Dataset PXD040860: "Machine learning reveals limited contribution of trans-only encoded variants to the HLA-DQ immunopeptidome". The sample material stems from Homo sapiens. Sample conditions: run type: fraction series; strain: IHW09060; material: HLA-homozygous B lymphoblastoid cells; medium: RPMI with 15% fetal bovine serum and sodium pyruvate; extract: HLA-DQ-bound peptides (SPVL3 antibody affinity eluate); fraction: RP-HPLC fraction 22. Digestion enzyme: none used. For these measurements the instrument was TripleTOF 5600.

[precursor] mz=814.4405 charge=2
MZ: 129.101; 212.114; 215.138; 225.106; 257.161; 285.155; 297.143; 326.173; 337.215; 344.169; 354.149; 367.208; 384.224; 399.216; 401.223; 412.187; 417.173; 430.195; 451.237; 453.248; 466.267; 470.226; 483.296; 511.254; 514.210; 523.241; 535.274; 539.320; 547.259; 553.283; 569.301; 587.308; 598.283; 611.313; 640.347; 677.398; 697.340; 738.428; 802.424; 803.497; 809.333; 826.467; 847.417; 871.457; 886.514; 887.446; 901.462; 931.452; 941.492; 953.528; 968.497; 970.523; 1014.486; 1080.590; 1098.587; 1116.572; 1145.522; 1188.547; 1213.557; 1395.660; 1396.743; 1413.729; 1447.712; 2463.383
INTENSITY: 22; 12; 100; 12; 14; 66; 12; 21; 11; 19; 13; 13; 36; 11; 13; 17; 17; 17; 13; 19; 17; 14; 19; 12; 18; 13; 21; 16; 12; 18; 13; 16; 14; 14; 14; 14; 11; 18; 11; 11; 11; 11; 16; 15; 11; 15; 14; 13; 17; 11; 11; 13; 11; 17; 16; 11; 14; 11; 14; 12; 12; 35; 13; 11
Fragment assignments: 215.138 (y2), 285.155 (b3), 384.224 (b4), 483.296 (b5), 871.457 (b9), 970.523 (b10), 1098.587 (b11), 1413.729 (b14), 326.173 (y3-H2O), 367.208 (b4-NH3), 466.267 (b5-NH3), 640.347 (b7-NH3), 738.428 (b8-H2O), 1080.590 (b11-H2O), 257.161 (a3), 430.195 (int DVQS)
Match: NGLVVSSVDVQSVEPV, probability 99%
Theoretical neutral mass: 1626.8465 Da; Matched intensity: 40%; Cleavages seen: 7 of 15; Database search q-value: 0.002; Protein: Major vault protein (MVP, Q14764); Location: 631-646; Order not shown by the fragments: N1-L3, S6-D9, S12-E14, P15-V16